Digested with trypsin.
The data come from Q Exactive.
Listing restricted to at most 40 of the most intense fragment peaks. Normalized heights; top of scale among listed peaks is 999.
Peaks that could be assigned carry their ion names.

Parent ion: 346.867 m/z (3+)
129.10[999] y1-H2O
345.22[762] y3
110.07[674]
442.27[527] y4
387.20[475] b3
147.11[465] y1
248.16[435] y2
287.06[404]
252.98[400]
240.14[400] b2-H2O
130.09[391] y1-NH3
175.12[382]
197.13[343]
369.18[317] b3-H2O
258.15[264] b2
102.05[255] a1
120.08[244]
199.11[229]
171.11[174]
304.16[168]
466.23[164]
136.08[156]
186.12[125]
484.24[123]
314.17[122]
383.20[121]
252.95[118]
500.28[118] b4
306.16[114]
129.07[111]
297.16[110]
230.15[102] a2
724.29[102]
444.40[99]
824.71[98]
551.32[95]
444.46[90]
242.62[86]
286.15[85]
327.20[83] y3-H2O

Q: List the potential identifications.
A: EKELPPPTK 99%

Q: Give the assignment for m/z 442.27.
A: The peak at m/z 442.27 comes from y4, that is, the last 4 residues (PPTK), charge 1+.

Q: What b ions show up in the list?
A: b2, b3 and b4.

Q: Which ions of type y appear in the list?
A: y1, y2, y3 and y4.

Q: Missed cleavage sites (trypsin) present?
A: Missed cleavage count: 1; located after K2.